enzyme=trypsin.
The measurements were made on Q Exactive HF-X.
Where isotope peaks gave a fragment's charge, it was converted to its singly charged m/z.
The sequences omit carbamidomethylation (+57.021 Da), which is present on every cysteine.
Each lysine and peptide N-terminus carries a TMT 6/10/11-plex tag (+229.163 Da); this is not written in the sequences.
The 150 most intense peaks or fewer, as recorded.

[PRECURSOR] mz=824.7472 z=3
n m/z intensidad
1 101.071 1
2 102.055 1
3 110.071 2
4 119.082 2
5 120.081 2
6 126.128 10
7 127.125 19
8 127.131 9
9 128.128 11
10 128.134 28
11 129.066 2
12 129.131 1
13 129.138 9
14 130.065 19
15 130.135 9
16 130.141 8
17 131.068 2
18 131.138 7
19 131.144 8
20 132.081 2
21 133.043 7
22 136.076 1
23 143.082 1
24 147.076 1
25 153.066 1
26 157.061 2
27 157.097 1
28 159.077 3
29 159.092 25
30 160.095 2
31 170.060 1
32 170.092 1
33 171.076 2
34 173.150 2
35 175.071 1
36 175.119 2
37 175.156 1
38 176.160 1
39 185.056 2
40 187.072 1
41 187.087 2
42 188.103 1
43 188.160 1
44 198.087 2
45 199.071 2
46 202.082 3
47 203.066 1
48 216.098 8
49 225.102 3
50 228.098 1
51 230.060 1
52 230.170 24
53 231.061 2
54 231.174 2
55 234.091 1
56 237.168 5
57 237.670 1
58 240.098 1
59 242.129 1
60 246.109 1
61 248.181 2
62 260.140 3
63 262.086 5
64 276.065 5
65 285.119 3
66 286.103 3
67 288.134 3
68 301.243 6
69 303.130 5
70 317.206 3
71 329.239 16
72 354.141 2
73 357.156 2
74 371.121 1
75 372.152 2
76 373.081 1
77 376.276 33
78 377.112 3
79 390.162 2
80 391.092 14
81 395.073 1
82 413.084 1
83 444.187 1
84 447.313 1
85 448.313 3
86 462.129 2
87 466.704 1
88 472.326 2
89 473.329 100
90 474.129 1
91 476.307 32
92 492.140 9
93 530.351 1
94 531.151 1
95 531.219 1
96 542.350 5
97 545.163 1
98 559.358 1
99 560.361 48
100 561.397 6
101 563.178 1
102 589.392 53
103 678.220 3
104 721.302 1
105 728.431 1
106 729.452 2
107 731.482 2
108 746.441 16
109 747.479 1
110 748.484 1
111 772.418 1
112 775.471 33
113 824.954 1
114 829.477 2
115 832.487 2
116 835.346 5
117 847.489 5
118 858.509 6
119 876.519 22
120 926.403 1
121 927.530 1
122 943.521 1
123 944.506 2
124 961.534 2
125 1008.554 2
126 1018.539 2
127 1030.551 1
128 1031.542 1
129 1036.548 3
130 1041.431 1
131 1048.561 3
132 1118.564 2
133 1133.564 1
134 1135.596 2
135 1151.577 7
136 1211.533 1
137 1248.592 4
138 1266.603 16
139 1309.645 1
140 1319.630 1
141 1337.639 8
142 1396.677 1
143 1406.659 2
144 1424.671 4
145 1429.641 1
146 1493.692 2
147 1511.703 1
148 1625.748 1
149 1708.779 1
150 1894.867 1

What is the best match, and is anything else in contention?
VFIWTCDDASSNTWSPK (confidence 99%)

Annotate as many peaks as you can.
[(376.276, "y1+"), (473.329, "y2+"), (237.168, "y2++"), (560.361, "y3+"), (746.441, "y4+"), (847.489, "y5+"), (961.534, "y6+"), (1048.561, "y7+"), (1135.596, "y8+"), (329.239, "b1+"), (476.307, "b2+"), (589.392, "b3+"), (775.471, "b4+"), (876.519, "b5+"), (1036.548, "b6+"), (1151.577, "b7+"), (1266.603, "b8+"), (1337.639, "b9+"), (1424.671, "b10+"), (1511.703, "b11+"), (1625.748, "b12+"), (542.350, "y3-H2O+"), (728.431, "y4-H2O+"), (829.477, "y5-H2O+"), (943.521, "y6-H2O+"), (944.506, "y6-NH3+"), (1030.551, "y7-H2O+"), (1031.542, "y7-NH3+"), (1118.564, "y8-NH3+"), (858.509, "b5-H2O+"), (1018.539, "b6-H2O+"), (1133.564, "b7-H2O+"), (1248.592, "b8-H2O+"), (1319.630, "b9-H2O+"), (1406.659, "b10-H2O+"), (1493.692, "b11-H2O+"), (1708.779, "b13-H2O+"), (1894.867, "b14-H2O+"), (301.243, "a1+"), (448.313, "a2+"), (561.397, "a3+"), (747.479, "a4+"), (1008.554, "a6+"), (1309.645, "a9+"), (1396.677, "a10+"), (147.076, "int(SS-CO)"), (157.061, "int(SS-H2O)"), (159.077, "int(AS)"), (175.071, "int(SS)"), (187.072, "int(DA)"), (188.103, "int(NT-CO)"), (198.087, "int(NT-H2O)"), (202.082, "int(SN)"), (203.066, "int(DD-CO)"), (216.098, "int(NT)"), (228.098, "int(ASS-H2O)"), (231.061, "int(DD)"), (234.091, "int(TC-CO)"), (246.109, "int(ASS)"), (260.140, "int(WT-CO)"), (262.086, "int(TC)"), (276.065, "int(CD)"), (285.119, "int(SNT-H2O)"), (288.134, "int(WT)"), (303.130, "int(SNT)"), (377.112, "int(TCD)"), (390.162, "int(SSNT)"), (391.092, "int(CDD)"), (462.129, "int(CDDA)"), (492.140, "int(TCDD)"), (120.081, "imm(F)"), (133.043, "imm(C(cam))"), (159.092, "imm(W)"), (230.170, "tag ion"), (126.128, "reporter"), (127.125, "reporter"), (127.131, "reporter"), (128.128, "reporter"), (128.134, "reporter"), (129.131, "reporter"), (129.138, "reporter"), (130.135, "reporter"), (130.141, "reporter"), (131.138, "reporter"), (131.144, "reporter"), (160.095, "imm(W) iso1"), (231.174, "tag ion iso1"), (237.670, "y2++ iso1")]

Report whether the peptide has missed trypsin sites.
None were missed.

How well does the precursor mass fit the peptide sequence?
That is an error of 0.0 ppm, since the calculated m/z is 824.7472.

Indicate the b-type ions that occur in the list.
b1, b2, b3, b4, b5, b6, b7, b8, b9, b10, b11 and b12.